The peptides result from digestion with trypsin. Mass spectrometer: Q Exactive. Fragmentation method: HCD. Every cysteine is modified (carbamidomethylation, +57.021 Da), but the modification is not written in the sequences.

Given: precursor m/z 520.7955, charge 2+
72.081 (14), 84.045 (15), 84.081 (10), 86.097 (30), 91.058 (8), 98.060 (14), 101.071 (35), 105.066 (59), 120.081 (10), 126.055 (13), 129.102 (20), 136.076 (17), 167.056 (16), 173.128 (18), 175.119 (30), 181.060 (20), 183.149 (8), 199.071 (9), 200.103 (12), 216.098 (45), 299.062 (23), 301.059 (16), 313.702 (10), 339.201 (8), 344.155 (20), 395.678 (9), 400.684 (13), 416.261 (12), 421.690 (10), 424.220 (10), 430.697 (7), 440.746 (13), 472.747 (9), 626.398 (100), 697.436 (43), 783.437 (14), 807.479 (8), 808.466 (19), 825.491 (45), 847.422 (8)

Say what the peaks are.
175.119 → y1
416.261 → y4
626.398 → y6
313.702 → y6++
697.436 → y7
825.491 → y8
216.098 → b2
344.155 → b3
808.466 → y8-NH3
199.071 → b2-NH3
200.103 → internal QA
339.201 → internal APLG
84.045 → imm(Q-NH3)
86.097 → imm(L/I)
101.071 → imm(Q)

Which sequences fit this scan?
SQQAPLGALR (confidence 99%)